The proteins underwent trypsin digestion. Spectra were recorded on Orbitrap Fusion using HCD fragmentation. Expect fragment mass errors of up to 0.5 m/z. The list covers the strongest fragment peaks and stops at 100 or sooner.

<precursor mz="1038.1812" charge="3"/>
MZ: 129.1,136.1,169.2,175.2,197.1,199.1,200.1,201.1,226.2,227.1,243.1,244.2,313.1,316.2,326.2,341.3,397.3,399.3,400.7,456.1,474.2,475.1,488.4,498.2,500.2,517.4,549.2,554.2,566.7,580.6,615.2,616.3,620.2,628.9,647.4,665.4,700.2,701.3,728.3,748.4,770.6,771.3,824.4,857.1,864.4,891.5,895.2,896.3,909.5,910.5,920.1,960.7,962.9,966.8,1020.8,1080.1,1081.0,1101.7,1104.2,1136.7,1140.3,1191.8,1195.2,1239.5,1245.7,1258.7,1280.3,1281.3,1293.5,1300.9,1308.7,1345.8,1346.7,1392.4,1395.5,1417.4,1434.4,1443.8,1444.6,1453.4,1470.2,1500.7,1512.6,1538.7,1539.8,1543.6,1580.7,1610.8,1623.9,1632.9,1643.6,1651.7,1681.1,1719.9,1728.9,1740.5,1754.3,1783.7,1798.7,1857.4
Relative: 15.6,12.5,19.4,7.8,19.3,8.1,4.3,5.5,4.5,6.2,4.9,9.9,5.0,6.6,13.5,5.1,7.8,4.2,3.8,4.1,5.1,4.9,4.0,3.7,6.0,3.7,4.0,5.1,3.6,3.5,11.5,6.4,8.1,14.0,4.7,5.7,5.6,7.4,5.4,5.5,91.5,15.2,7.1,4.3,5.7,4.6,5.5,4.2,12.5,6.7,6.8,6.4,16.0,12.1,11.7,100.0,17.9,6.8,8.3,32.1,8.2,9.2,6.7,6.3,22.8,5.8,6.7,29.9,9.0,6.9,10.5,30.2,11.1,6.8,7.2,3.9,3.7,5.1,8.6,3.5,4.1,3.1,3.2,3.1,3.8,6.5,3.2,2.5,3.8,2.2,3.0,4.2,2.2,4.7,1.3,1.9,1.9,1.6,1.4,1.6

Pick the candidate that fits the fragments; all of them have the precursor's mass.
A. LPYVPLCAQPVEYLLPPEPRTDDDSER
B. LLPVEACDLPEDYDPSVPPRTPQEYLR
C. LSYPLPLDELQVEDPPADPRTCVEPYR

LLPVEACDLPEDYDPSVPPRTPQEYLR, option B. Matched fragment ions of the b and y series: 4 for A, 18 for B and 4 for C.

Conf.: almost certain, 99%
Fragment matches: imm Y at 136.1, y1 at 175.2, a2 at 199.1, y3^2+ at 226.2, b2 at 227.1, y10^2+ at 628.9, y13^2+ at 770.6, y15^2+ at 909.5, y25^3+ at 962.9, y16^2+ at 966.8, y18^2+ at 1080.1, b20^2+ at 1104.2, y19^2+ at 1136.7, y21^2+ at 1245.7, y22^2+ at 1281.3, y23^2+ at 1345.8, y25^2+ at 1443.8, y13 at 1539.8